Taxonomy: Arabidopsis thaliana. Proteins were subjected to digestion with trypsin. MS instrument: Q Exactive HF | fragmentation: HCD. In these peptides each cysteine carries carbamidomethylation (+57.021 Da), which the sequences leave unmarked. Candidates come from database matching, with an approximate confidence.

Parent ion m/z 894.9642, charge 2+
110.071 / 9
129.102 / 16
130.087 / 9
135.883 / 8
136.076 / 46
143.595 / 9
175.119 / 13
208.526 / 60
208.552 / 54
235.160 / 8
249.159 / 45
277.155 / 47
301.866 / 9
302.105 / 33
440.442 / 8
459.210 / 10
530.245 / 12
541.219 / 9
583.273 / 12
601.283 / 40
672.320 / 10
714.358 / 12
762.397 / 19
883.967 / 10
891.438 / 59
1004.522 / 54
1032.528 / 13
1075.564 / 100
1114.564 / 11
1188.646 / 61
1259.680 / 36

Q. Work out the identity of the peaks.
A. y10 at 1075.564; y11 at 1188.646; y8 at 891.438; y9 at 1004.522; b6 at 601.283; y12 at 1259.680; y7 at 762.397; y1-H2O at 129.102; b6-H2O at 583.273; b7 at 714.358; b5 at 530.245; b11 at 1114.564; b4 at 459.210; y1-NH3 at 130.087

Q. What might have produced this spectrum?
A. {"LTDEAALAIESATQLDK": "secure, 99%"}